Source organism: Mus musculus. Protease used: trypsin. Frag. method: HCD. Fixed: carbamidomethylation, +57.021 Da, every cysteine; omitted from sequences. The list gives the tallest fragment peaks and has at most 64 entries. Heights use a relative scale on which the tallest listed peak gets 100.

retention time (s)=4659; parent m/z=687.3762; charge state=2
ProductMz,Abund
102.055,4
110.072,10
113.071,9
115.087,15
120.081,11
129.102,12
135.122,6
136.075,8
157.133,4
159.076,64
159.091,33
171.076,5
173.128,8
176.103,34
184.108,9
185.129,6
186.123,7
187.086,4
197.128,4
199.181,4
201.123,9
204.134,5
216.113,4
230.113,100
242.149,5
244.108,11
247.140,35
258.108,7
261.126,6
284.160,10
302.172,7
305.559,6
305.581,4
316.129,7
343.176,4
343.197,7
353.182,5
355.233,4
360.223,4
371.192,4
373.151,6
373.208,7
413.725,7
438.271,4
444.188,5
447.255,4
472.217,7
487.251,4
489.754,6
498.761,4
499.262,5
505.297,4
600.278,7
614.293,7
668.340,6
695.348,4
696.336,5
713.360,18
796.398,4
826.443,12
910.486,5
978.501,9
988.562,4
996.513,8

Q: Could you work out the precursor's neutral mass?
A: Result 1372.738 Da; calc: (m/z − 1.00728) × 2.

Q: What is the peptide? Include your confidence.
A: VGWEQLLTSIAR[Deamidated] (0.90)

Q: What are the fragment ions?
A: 102.055 immonium E; 129.102 a2; 157.133 IA-CO internal; 159.076 y1-NH3; 159.091 immonium W; 173.128 SI-CO internal; 176.103 y1; 185.129 IA internal; 201.123 SI internal; 216.113 GW-CO internal; 230.113 y2-NH3; 242.149 QL internal; 244.108 GW internal; 247.140 y2; 258.108 EQ internal; 284.160 LTS-H2O internal; 302.172 LTS internal; 316.129 WE internal; 343.176 b3; 343.197 y3-NH3; 353.182 EQL-H2O internal; 355.233 QLL internal; 360.223 y3; 371.192 EQL internal; 373.151 GWE internal; 373.208 TSIA internal; 444.188 WEQ internal; 447.255 y4; 472.217 b4; 600.278 b5; 695.348 b6-H2O; 696.336 b6-NH3; 713.360 b6; 826.443 b7; 996.513 b9-H2O

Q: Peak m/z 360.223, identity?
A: m/z 360.223 is identified as y3, representing the last 3 residues (IAR), charge 1+.

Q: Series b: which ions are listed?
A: b3, b4, b5, b6 and b7.